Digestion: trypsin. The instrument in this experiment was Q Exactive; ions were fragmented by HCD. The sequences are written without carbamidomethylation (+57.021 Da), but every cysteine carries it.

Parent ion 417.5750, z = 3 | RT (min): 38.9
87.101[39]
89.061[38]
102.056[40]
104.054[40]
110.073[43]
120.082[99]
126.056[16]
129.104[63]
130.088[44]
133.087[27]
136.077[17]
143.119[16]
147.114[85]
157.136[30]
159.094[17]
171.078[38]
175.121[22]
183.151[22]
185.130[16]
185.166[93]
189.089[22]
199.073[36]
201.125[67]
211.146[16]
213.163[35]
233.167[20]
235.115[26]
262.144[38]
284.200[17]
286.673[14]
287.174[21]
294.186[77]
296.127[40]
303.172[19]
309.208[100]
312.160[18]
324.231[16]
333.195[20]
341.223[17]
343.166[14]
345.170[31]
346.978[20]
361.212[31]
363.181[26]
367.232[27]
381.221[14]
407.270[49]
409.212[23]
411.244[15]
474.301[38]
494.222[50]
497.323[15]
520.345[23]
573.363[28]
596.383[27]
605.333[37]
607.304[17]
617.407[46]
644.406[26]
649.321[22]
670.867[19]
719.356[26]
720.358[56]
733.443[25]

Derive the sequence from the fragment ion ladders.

The 3+ precursor ion, m/z 417.5750, has neutral mass 1249.703 Da.

y ions: C-terminus first, starting mass water plus a proton (19.018):
y1 147.114: +128.096 = K
y2 262.144: +115.030 = D
y3 361.212: +99.068 = V
y4 474.301: +113.089 = L/I
y5 573.363: +99.062 = V
y6 644.406: +71.043 = A
Step from the final y ion to the whole peptide (MH+): 606.30 = a gap (residues unknown)

Series: b; read from: N-terminus; start: a proton (1.007):
b2 235.115: +234.108 = possibly A + Y, or F + S, or H + P
b3 363.181: +128.066 = Q
b4 494.222: +131.041 = M
b5 607.304: +113.082 = L/I

Combined: (234.108 Da)QMLAVLVDK. These steps give only the mass of each gap. Any L could be I.

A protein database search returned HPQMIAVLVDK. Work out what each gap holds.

- HP: calculated 234.112, observed 234.108
Total: 1249.685 Da calculated, 1249.703 Da from the precursor.

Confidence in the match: high
Marked peaks: 104.05 -> M immonium, 110.07 -> H immonium, 129.10 -> y1-H2O+, 130.09 -> y1-NH3+, 147.11 -> y1+, 235.12 -> b2+, 262.14 -> y2+, 284.20 -> internal-IAV, 345.17 -> b3-H2O+, 361.21 -> y3+, 363.18 -> b3+, 474.30 -> y4+, 494.22 -> b4+, 573.36 -> y5+, 607.30 -> b5+, 644.41 -> y6+